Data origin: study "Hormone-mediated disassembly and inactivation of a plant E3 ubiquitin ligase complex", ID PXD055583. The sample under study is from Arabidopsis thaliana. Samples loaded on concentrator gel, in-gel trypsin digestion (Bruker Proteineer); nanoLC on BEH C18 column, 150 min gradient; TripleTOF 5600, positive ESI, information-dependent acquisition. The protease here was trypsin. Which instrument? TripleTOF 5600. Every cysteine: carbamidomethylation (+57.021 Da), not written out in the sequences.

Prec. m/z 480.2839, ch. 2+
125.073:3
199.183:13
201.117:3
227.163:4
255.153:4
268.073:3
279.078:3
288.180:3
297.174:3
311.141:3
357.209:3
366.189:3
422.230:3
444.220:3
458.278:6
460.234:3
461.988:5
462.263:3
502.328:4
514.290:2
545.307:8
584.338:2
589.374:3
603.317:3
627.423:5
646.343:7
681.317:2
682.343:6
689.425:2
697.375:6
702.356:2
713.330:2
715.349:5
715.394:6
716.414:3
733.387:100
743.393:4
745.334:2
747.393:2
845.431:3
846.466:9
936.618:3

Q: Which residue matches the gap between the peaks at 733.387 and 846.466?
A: Measured gap 113.079 versus residue mass 113.084: a match to leucine or isoleucine (L/I).

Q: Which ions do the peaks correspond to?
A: 199.183 (a2); 458.278 (y4); 545.307 (y5); 646.343 (y6); 733.387 (y7); 846.466 (y8)

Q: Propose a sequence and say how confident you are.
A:
1. IISTSVSPR (99%)

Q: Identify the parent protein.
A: (thale cress) hypothetical protein (At1g16520, A0A178W1A5), residues 202 to 210.

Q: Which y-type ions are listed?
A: y4, y5, y6, y7 and y8.

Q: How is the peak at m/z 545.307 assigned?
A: The annotation at m/z 545.307 is y5, which stands for the last 5 residues (SVSPR), charge 1+.